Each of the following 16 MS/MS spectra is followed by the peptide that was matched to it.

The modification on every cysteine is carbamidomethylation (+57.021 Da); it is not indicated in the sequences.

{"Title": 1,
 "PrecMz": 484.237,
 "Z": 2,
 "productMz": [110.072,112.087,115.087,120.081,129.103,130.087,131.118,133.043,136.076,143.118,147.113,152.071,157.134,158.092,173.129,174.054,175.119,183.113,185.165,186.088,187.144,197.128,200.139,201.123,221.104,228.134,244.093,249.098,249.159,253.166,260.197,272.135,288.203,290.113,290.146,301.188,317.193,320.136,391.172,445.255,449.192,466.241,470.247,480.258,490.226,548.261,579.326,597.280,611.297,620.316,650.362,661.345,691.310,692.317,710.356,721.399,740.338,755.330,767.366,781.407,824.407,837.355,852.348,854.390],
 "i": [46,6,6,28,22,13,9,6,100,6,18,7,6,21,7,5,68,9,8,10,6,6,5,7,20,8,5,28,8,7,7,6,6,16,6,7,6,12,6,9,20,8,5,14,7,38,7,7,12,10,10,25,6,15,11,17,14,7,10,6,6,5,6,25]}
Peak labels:
ion	m/z
imm. R-NH3	112.087
imm. Y	136.076
y1-NH3	158.092
y1	175.119
a2	200.139
b2	228.134
y3	317.193
y4	480.258
y5	611.297
y6	740.338
y7-NH3	837.355
y7	854.390
Interpretation: INEMYAAR (very strong, 99%)
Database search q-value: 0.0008

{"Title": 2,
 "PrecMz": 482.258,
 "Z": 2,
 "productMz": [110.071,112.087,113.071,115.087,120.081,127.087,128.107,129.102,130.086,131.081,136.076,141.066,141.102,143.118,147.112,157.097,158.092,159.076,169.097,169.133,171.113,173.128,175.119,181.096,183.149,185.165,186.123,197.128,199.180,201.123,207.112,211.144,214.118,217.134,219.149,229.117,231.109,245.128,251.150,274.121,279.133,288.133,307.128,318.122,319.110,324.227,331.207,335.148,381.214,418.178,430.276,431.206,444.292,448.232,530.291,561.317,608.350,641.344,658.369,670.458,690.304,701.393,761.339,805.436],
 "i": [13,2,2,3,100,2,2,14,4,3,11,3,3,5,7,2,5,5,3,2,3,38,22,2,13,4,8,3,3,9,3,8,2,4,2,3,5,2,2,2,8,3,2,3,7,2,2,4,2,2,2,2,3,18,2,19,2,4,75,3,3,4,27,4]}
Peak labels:
ion	m/z
imm. R-NH3	112.087
imm. F	120.081
a2	131.081
b2-H2O	141.066
y1-NH3	158.092
b2	159.076
y1	175.119
int. PL-CO	183.149
int. PL	211.144
int. FP-CO	217.134
int. FP	245.128
int. LC	274.121
b3-H2O	288.133
y2-NH3	318.122
int. PLL	324.227
y2	335.148
y3-NH3	431.206
y3	448.232
y4	561.317
y5-NH3	641.344
y5	658.369
y6	805.436
Interpretation: ASFPLLCR (very strong, 99%)
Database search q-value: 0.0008

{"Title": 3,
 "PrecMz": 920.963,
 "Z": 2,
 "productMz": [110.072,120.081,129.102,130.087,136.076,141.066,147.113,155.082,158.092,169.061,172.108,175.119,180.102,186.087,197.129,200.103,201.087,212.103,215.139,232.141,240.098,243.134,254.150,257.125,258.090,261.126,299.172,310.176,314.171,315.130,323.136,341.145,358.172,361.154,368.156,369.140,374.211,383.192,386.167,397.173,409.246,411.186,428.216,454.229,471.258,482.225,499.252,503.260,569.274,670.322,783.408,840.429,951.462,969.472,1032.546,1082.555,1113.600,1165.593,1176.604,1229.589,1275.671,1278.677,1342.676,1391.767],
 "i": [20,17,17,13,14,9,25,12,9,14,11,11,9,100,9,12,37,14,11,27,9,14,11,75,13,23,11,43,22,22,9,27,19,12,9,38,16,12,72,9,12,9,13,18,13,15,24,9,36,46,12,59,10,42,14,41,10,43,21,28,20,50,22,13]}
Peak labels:
ion	m/z
y1-H2O	129.102
y1-NH3	130.087
imm. Y	136.076
y1	147.113
a2	158.092
b2-NH3	169.061
b2	186.087
int. LT-H2O	197.129
int. AE	201.087
int. LT	215.139
b3-NH3	240.098
int. EI	243.134
b3	257.125
int. IM(ox)	261.126
y2	310.176
int. AEI	314.171
int. NAE	315.130
a4	358.172
int. TCV	361.154
b4-H2O	368.156
b4-NH3	369.140
int. IIM(ox)	374.211
b4	386.167
y3	409.246
int. NAEI	428.216
a5	471.258
b5-NH3	482.225
b5	499.252
y4	569.274
y5	670.322
y6	783.408
y7	840.429
y8-H2O	951.462
y8	969.472
y9	1082.555
y10-CH4SO	1165.593
y10	1229.589
y11-CH4SO	1278.677
y11	1342.676
y12-CH4SO	1391.767
Interpretation: ANAEIIM(ox)LEGLTCVYK (very strong, 99%)
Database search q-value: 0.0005

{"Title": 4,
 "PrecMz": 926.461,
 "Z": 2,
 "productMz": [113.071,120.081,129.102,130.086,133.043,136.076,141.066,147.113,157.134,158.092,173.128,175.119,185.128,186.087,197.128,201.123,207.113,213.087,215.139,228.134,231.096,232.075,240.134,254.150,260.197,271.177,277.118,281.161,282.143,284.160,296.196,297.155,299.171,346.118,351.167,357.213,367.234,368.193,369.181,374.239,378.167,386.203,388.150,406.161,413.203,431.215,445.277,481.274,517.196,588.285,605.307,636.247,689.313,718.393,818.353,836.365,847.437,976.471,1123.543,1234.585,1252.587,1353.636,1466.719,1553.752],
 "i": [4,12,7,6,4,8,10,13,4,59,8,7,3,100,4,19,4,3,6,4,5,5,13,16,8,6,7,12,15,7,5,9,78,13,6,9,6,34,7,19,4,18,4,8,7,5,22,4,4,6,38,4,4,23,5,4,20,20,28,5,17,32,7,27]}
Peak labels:
ion	m/z
imm. F	120.081
y1-H2O	129.102
y1-NH3	130.086
imm. C(cam)	133.043
y1	147.113
int. AI-CO	157.134
a2	158.092
int. IS-CO	173.128
int. AI	185.128
b2	186.087
int. LT-H2O	197.128
int. IS	201.123
int. TE-H2O	213.087
int. LT	215.139
int. NL	228.134
int. TE	231.096
int. CA	232.075
y2	260.197
a3	271.177
int. EF	277.118
b3-H2O	281.161
b3-NH3	282.143
b3	299.171
int. CAN	346.118
y3-NH3	357.213
b4-H2O	368.193
b4-NH3	369.181
y3	374.239
int. TEF	378.167
b4	386.203
int. EFE-H2O	388.150
int. EFE	406.161
int. SLTE	431.215
y4	445.277
b5-H2O	481.274
y5-NH3	588.285
y5	605.307
y6	718.393
y7	847.437
y8	976.471
y9	1123.543
y10-H2O	1234.585
y10	1252.587
y11	1353.636
y12	1466.719
y13	1553.752
Interpretation: NAISLTEFEELCANLK (very strong, 99%)
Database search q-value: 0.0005

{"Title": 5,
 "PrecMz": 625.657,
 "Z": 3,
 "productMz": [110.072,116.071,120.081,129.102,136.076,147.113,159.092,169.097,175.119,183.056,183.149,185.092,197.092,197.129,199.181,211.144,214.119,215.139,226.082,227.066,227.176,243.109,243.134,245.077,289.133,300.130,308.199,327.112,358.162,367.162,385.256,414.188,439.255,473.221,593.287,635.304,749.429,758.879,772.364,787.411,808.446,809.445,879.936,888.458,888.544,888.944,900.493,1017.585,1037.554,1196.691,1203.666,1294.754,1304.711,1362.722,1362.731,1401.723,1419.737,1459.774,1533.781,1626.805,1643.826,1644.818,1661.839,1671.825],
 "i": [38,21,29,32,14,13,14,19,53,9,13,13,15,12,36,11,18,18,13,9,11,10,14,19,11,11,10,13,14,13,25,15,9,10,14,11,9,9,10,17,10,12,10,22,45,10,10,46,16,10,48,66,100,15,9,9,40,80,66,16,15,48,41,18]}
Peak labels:
ion	m/z
imm. F	120.081
imm. W	159.092
y1	175.119
int. PL-CO	183.149
b2-NH3	197.092
int. PL	211.144
b2	214.119
int. NQ	243.109
y3	385.256
y12-NH3²⁺	758.879
y14-NH3²⁺	879.936
y7	888.544
y8	1017.585
y9	1203.666
y10	1304.711
y11-H2O	1401.723
y11	1419.737
y12	1533.781
y13-H2O	1643.826
y13-NH3	1644.818
y13	1661.839
Interpretation: VNQNDTWESFLRPLR (very strong, 99%)
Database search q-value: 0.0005

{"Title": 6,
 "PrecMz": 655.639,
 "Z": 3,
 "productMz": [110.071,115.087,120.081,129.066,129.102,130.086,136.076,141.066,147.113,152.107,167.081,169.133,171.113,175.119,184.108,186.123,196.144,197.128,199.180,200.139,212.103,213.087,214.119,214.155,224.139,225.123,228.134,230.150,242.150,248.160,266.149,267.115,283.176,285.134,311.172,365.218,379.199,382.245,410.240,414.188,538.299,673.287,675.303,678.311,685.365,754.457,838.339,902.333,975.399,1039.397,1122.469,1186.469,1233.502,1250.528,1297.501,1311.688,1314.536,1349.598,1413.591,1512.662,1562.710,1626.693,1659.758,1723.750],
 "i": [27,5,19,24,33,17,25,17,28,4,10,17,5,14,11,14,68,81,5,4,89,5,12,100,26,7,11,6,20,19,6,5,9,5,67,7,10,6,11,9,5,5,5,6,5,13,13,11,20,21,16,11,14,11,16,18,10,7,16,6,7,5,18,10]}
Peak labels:
ion	m/z
imm. H	110.071
imm. F	120.081
y1-H2O	129.102
y1-NH3	130.086
y1	147.113
a2	214.155
b2-H2O	224.139
b2-NH3	225.123
y2-H2O	230.150
b2	242.150
y2	248.160
int. PNV	311.172
y3	379.199
int. PNVV	410.240
int. PNVVQ	538.299
y6-CH4SO	678.311
int. PNVVQF	685.365
y7-CH4SO	838.339
y7	902.333
y8-CH4SO	975.399
y8	1039.397
y9-CH4SO	1122.469
y9	1186.469
y10-CH4SO	1250.528
y10-NH3	1297.501
y10	1314.536
y11-CH4SO	1349.598
y11	1413.591
y12	1512.662
y13-CH4SO	1562.710
y13	1626.693
y14-CH4SO	1659.758
y14	1723.750
Interpretation: QLPNVVQFHCSM(ox)EMTK (very strong, 98%)
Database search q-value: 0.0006

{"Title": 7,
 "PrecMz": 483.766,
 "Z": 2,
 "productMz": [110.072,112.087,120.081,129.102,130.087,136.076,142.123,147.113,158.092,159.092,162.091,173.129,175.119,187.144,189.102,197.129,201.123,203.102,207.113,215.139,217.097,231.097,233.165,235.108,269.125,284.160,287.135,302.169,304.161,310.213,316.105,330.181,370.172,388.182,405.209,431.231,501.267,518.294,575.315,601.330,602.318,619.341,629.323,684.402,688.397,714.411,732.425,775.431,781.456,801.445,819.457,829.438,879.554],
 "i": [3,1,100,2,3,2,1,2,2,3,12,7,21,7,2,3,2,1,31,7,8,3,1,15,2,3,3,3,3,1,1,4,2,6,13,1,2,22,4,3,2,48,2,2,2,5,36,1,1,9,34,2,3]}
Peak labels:
ion	m/z
imm. R-NH3	112.087
imm. F	120.081
y1-NH3	158.092
int. SL-CO	173.129
y1	175.119
int. LT-CO	187.144
int. LT-H2O	197.129
int. SL	201.123
int. TE-CO	203.102
a2	207.113
int. LT	215.139
b2-H2O	217.097
int. TE	231.097
b2	235.108
int. SLT-H2O	284.160
y2-NH3	287.135
int. SLT	302.169
y2	304.161
b3-H2O	330.181
y3-NH3	388.182
y3	405.209
b4-H2O	431.231
y4-NH3	501.267
y4	518.294
y5-H2O	601.330
y5-NH3	602.318
y5	619.341
y6-H2O	714.411
y6	732.425
y7-H2O	801.445
y7	819.457
Interpretation: FSLTLTER (very strong, 99%)
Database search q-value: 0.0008

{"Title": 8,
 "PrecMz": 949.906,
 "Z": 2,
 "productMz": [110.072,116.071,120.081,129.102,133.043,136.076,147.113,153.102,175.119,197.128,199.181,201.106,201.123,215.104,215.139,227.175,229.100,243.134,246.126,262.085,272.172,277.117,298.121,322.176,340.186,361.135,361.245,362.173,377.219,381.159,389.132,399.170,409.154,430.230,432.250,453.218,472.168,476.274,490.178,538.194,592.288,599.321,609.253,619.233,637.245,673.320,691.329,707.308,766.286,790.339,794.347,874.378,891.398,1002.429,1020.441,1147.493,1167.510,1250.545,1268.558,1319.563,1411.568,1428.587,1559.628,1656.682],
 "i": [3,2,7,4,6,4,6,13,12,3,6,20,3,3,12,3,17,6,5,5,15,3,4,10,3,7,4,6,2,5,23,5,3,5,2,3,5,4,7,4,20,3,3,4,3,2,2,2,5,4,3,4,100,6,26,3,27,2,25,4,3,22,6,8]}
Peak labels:
ion	m/z
imm. F	120.081
imm. C(cam)	133.043
y1	175.119
int. PM-CO	201.106
a2	215.139
int. PM	229.100
b2	243.134
int. CT	262.085
int. FE	277.117
b3-H2O	322.176
b3	340.186
int. PMC	389.132
int. CTF	409.154
b4-H2O	453.218
int. PMCT	490.178
int. CTFE	538.194
y5	592.288
int. PMCTF	637.245
y6	707.308
int. PMCTFE	766.286
y7	794.347
y8-NH3	874.378
y8	891.398
y9-H2O	1002.429
y9	1020.441
y10	1167.510
y11-H2O	1250.545
y11	1268.558
y12-NH3	1411.568
y12	1428.587
y13	1559.628
y14	1656.682
Interpretation: ELPMCTFEPSDCSAVR (very strong, 99%)
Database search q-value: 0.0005

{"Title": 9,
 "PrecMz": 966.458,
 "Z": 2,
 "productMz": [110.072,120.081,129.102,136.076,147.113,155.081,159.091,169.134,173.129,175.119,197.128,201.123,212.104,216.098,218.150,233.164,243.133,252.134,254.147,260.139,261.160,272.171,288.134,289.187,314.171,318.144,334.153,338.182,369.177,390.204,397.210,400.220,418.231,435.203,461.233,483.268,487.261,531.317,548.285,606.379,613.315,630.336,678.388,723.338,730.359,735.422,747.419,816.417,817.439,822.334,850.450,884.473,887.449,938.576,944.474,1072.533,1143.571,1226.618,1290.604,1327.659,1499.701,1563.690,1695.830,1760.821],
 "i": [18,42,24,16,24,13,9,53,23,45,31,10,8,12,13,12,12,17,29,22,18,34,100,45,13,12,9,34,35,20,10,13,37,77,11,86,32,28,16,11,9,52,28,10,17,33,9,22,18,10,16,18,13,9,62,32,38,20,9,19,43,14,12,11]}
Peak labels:
ion	m/z
imm. F	120.081
b2-H2O	155.081
imm. W	159.091
y1	175.119
b3-H2O	252.134
y2	272.171
int. PVGD	369.177
y4	483.268
y5-NH3	613.315
y5	630.336
y6	816.417
y7	887.449
y8	944.474
y9	1072.533
y10	1143.571
y11	1290.604
y12-CH4SO	1327.659
y14-CH4SO	1499.701
y14	1563.690
y16-CH4SO	1695.830
Interpretation: ATPVGDTM(ox)AQGAWFPNPR (very strong, 99%)
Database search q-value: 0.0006

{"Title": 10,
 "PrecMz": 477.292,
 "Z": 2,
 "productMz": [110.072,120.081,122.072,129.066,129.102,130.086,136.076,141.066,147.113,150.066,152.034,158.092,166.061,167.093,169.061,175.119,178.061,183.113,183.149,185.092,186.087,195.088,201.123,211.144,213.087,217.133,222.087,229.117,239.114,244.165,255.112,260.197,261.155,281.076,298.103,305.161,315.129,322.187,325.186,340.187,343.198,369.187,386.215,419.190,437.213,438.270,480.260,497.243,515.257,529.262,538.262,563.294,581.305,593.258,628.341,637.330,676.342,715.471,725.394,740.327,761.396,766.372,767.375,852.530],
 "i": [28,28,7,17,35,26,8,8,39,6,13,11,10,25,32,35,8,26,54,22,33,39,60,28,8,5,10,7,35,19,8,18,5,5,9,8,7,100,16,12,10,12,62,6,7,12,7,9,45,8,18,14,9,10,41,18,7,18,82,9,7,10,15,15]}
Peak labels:
ion	m/z
imm. H	110.072
y1-H2O	129.102
y1-NH3	130.086
y1	147.113
b2	239.114
y2	260.197
b5	480.260
b6-H2O	563.294
b6	581.305
y7	715.471
y8	852.530
Interpretation: THGALTILK (very strong, 99%)
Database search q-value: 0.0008

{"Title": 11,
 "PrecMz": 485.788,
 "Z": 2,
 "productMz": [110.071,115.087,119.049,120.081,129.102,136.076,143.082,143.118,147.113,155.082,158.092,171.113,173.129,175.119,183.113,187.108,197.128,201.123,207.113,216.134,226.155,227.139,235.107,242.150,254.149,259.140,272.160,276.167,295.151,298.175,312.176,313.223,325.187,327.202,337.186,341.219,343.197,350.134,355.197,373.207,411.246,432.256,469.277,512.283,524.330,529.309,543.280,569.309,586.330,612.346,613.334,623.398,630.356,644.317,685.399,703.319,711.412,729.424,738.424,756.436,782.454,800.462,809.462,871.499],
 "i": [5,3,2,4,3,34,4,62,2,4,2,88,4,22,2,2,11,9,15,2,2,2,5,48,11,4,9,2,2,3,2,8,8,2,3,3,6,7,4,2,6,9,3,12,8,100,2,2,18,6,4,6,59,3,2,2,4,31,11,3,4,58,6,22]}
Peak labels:
ion	m/z
int. AA-CO	115.087
int. AA	143.082
a2	143.118
int. PG	155.082
y1-NH3	158.092
b2	171.113
int. VT-CO	173.129
y1	175.119
int. VT-H2O	183.113
int. VT	201.123
b3	242.150
int. PGV	254.149
y2-NH3	259.140
int. AVT	272.160
y2	276.167
int. VTP	298.175
a4	313.223
b4	341.219
int. AAVT	343.197
int. VTPG	355.197
y4	432.256
y5-NH3	512.283
y5	529.309
y6-H2O	612.346
y6-NH3	613.334
y6	630.356
y7-H2O	711.412
y7	729.424
y8-H2O	782.454
y8	800.462
y9	871.499
Interpretation: VAAVTPGVTR (very strong, 99%)
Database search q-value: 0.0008

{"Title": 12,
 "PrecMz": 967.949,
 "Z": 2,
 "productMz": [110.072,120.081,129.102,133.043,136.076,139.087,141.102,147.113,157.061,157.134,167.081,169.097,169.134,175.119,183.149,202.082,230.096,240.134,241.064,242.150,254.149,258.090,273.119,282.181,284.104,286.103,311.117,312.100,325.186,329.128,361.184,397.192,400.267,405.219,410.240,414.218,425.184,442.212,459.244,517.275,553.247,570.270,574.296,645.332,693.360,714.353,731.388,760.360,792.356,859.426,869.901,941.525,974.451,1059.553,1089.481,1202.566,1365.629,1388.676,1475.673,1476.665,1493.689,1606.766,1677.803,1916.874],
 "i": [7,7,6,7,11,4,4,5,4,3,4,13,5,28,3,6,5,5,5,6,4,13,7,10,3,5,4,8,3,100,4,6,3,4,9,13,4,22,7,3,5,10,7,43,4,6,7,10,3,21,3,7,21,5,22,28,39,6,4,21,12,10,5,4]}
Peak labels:
ion	m/z
a1	133.043
imm. Y	136.076
int. PA-CO	141.102
int. PA	169.097
y1	175.119
a2	230.096
int. LQ	242.150
b2	258.090
y2-NH3	273.119
int. PAL	282.181
b3-H2O	311.117
b3	329.128
y3	361.184
int. PALQ	410.240
a4	414.218
b4	442.212
y5	517.275
b5-NH3	553.247
b5	570.270
y6	574.296
y7	645.332
y8	760.360
y9	859.426
y10	974.451
y11	1089.481
y12	1202.566
y13	1365.629
y14-NH3	1476.665
y14	1493.689
y15	1606.766
y16	1677.803
Interpretation: CPALQYLDDVDAGGVADR (very strong, 99%)
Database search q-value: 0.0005

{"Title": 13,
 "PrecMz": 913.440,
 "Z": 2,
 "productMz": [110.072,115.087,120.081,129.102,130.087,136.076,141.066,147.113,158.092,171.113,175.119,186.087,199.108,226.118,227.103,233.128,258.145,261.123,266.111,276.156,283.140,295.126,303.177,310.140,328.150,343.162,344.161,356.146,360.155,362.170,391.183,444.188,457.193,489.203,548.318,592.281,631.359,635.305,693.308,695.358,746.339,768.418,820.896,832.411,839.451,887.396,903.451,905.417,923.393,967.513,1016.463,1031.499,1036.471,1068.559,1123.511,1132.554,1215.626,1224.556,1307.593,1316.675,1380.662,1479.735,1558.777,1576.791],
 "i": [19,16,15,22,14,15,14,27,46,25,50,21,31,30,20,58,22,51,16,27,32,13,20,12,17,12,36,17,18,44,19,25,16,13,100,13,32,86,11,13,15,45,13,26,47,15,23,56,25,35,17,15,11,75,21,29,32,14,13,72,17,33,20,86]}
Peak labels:
ion	m/z
imm. H	110.072
imm. F	120.081
imm. Y	136.076
a2	158.092
y1	175.119
b2	186.087
b3-NH3	266.111
b3	283.140
int. PYT-H2O	344.161
int. PYT	362.170
y4	548.318
y5-CH4SO	631.359
y5	695.358
y6-CH4SO	768.418
y13²⁺	820.896
y6	832.411
y7-CH4SO	839.451
y7	903.451
b8-H2O	905.417
y8-CH4SO	967.513
y8	1031.499
y9-CH4SO	1068.559
y9	1132.554
y10-CH4SO	1215.626
y11-CH4SO	1316.675
y11	1380.662
y12-CH4SO	1479.735
y13-CH4SO	1576.791
Interpretation: NAPYTFTQAHM(ox)PYLR (very strong, 99%)
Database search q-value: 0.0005

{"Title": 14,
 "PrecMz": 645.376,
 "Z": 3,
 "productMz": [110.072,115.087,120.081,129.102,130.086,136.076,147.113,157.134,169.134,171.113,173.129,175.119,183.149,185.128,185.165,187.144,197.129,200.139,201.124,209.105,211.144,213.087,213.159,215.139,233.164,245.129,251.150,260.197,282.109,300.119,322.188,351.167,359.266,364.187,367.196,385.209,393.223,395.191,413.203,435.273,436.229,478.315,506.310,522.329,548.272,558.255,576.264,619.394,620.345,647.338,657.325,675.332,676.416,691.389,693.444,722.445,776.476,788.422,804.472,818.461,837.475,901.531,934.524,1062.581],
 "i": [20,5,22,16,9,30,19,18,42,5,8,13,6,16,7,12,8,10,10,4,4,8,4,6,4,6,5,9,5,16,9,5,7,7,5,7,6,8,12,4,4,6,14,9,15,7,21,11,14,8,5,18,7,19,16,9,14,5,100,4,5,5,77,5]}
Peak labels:
ion	m/z
imm. H	110.072
y1-H2O	129.102
y1-NH3	130.086
imm. Y	136.076
y1	147.113
a2	157.134
int. PV-CO	169.134
int. IG	171.113
int. SL-CO	173.129
b2	185.128
int. VL-CO	185.165
int. PV	197.129
int. SL	201.124
int. AH	209.105
int. PD	213.087
int. VL	213.159
int. HI	251.150
y2	260.197
int. PDS-H2O	282.109
int. PDS	300.119
int. IAH	322.188
y3	359.266
int. SLY	364.187
int. AIAH	393.223
int. PDSL	413.203
int. IAHI	435.273
int. HIGQ	436.229
a5	478.315
b5	506.310
y4	522.329
int. PDSLY	576.264
b6	619.394
int. PDSLYV	675.332
b7	676.416
y6	722.445
a8	776.476
b8	804.472
y7	837.475
b9	901.531
y8	934.524
Interpretation: LAIAHIGQPVPDSLYVLK (very strong, 99%)
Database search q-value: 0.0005

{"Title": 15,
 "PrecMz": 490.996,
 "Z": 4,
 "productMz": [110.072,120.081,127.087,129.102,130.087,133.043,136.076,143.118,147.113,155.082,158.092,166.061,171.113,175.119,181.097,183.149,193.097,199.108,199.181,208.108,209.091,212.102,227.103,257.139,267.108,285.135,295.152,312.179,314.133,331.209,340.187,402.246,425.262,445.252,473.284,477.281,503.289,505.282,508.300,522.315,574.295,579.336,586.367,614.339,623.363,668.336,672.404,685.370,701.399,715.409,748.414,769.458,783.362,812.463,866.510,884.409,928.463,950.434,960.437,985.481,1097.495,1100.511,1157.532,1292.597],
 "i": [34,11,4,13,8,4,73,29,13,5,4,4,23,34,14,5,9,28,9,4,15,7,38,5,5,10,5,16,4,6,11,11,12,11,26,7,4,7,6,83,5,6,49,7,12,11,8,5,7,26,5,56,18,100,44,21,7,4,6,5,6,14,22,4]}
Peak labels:
ion	m/z
imm. H	110.072
imm. Y	136.076
y1-NH3	158.092
y1	175.119
b2-H2O	208.108
b2-NH3	209.091
y2-NH3	295.152
y2	312.179
y3	425.262
b5-H2O	477.281
y4	522.315
b6-H2O	614.339
y5	623.363
b9-H2O	928.463
b10-H2O	985.481
b11-H2O	1100.511
b12-H2O	1157.532
Interpretation: QPGLVHAQDGDGYTPLHR (strong, 90%)
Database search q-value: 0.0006

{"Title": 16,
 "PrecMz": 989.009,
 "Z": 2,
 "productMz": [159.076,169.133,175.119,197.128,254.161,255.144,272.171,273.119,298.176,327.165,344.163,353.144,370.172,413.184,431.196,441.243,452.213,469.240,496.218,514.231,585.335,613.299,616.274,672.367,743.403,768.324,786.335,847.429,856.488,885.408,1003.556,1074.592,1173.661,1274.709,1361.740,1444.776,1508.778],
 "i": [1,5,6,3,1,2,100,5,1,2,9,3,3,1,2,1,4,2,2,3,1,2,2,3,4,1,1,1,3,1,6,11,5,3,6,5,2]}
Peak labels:
ion	m/z
b2	159.076
int. PV-CO	169.133
y1	175.119
int. PV	197.128
y2-H2O	254.161
y2-NH3	255.144
y2	272.171
b3	273.119
int. PVM(ox)	344.163
b4-NH3	353.144
b4	370.172
int. PVM(ox)S	431.196
a5	441.243
b5-NH3	452.213
b5	469.240
y5	585.335
b6	616.274
y6	672.367
y7	743.403
y8	856.488
b9-H2O	885.408
y9	1003.556
y10	1074.592
y11	1173.661
y12	1274.709
y13	1361.740
y14-CH4SO	1444.776
y14	1508.778
Interpretation: TGNPVM(ox)STVAFLASVVDPR (very strong, 99%)
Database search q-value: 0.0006

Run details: Organisms in this study: Spodoptera frugiperda and Trichoplusia ni. Digestion: trypsin. Peaks come from MaxQuant's processed lists, in which most multiply charged fragments are given as 1+.